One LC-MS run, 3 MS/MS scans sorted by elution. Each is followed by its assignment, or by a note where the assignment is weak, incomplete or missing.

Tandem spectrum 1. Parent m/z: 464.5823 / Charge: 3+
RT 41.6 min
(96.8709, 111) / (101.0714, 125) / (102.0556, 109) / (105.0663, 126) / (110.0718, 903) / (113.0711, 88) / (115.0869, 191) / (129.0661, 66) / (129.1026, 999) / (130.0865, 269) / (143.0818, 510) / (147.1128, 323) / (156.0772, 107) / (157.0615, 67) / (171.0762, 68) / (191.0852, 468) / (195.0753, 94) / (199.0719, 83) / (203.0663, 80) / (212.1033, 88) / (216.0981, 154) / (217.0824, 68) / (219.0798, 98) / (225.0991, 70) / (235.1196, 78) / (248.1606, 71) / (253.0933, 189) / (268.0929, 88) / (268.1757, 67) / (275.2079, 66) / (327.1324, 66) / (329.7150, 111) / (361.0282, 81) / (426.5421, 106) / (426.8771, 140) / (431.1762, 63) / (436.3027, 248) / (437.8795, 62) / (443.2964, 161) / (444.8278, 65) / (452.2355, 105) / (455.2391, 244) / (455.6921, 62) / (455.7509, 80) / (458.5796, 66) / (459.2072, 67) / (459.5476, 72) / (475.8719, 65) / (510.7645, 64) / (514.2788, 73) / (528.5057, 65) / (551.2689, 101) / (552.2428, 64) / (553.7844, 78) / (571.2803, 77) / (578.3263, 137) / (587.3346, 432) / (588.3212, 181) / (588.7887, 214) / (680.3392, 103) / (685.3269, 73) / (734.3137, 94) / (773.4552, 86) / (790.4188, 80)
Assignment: SMGSQKDSKPAKK (prob. 90%)
Interpreted peaks:
(96.8709, 111) <unknown> / (101.0714, 125) <Q immonium> / (102.0556, 109) <unknown> / (105.0663, 126) <unknown> / (110.0718, 903) <unknown> / (113.0711, 88) <unknown> / (115.0869, 191) <unknown> / (129.0661, 66) <unknown> / (129.1026, 999) <y1-H2O> / (130.0865, 269) <y1-NH3> / (143.0818, 510) <unknown> / (147.1128, 323) <y1> / (156.0772, 107) <unknown> / (157.0615, 67) <unknown> / (171.0762, 68) <unknown> / (191.0852, 468) <a2> / (195.0753, 94) <unknown> / (199.0719, 83) <unknown> / (203.0663, 80) <unknown> / (212.1033, 88) <unknown> / (216.0981, 154) <unknown> / (217.0824, 68) <unknown> / (219.0798, 98) <b2> / (225.0991, 70) <unknown> / (235.1196, 78) <unknown> / (248.1606, 71) <unknown> / (253.0933, 189) <unknown> / (268.0929, 88) <unknown> / (268.1757, 67) <unknown> / (275.2079, 66) <y2> / (327.1324, 66) <unknown> / (329.7150, 111) <y6^2> / (361.0282, 81) <unknown> / (426.5421, 106) <unknown> / (426.8771, 140) <unknown> / (431.1762, 63) <unknown> / (436.3027, 248) <unknown> / (437.8795, 62) <unknown> / (443.2964, 161) <y4> / (444.8278, 65) <unknown> / (452.2355, 105) <unknown> / (455.2391, 244) <unknown> / (455.6921, 62) <unknown> / (455.7509, 80) <unknown> / (458.5796, 66) <precursor-H2O^3> / (459.2072, 67) <unknown> / (459.5476, 72) <unknown> / (475.8719, 65) <unknown> / (510.7645, 64) <unknown> / (514.2788, 73) <unknown> / (528.5057, 65) <unknown> / (551.2689, 101) <unknown> / (552.2428, 64) <unknown> / (553.7844, 78) <unknown> / (571.2803, 77) <unknown> / (578.3263, 137) <y11-H2O^2> / (587.3346, 432) <y11^2> / (588.3212, 181) <unknown> / (588.7887, 214) <unknown> / (680.3392, 103) <unknown> / (685.3269, 73) <unknown> / (734.3137, 94) <b7> / (773.4552, 86) <y7> / (790.4188, 80) <unknown>

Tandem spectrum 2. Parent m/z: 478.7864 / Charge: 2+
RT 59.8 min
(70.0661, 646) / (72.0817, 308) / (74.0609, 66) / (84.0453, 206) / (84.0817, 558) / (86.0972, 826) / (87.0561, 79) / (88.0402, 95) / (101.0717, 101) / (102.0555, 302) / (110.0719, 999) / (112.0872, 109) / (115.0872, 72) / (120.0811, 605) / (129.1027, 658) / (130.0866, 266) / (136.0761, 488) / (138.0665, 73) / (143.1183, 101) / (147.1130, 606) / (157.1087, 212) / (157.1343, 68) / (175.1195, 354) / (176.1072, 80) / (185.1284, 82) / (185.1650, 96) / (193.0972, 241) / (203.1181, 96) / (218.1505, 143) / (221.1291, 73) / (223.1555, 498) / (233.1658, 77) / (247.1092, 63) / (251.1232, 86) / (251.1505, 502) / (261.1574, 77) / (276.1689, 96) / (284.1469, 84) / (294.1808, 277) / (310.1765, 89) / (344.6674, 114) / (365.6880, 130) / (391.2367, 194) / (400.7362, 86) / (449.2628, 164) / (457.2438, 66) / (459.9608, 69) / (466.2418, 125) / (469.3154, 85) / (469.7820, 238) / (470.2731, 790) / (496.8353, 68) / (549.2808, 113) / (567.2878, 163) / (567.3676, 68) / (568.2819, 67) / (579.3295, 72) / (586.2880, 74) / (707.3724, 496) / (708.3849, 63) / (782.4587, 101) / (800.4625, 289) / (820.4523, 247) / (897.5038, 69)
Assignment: unidentified

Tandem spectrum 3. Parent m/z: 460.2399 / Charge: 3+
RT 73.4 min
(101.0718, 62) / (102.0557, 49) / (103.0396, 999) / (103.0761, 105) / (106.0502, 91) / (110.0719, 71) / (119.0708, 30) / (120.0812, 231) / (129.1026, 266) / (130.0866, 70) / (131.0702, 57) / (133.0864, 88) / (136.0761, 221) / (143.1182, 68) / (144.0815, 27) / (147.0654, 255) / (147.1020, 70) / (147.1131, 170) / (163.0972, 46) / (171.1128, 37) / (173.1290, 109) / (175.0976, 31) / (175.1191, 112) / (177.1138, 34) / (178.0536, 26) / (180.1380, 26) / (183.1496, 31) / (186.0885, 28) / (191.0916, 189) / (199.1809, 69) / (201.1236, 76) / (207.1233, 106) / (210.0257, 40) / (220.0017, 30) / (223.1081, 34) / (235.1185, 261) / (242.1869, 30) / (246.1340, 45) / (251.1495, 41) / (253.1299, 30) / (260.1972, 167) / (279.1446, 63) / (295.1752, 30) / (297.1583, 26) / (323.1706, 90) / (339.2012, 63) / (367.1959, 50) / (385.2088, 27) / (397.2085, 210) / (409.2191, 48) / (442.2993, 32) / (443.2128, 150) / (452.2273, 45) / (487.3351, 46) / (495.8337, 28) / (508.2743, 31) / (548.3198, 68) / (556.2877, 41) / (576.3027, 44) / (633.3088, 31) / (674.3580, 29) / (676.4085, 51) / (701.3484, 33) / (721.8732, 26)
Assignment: not identified

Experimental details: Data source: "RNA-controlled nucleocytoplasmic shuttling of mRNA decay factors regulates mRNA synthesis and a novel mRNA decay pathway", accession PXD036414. Sample origin: Saccharomyces cerevisiae. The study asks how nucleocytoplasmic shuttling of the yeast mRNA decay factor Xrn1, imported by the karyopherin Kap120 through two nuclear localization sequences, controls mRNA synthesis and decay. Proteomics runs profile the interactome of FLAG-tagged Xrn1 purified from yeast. FLAG-tagged Xrn1 interactome affinity purified from yeast, separated by SDS-PAGE, in-gel trypsin digestion, LC-MS/MS on Q Exactive. Digestion enzyme: trypsin. MS2 spectra: HCD, acquired on Q Exactive.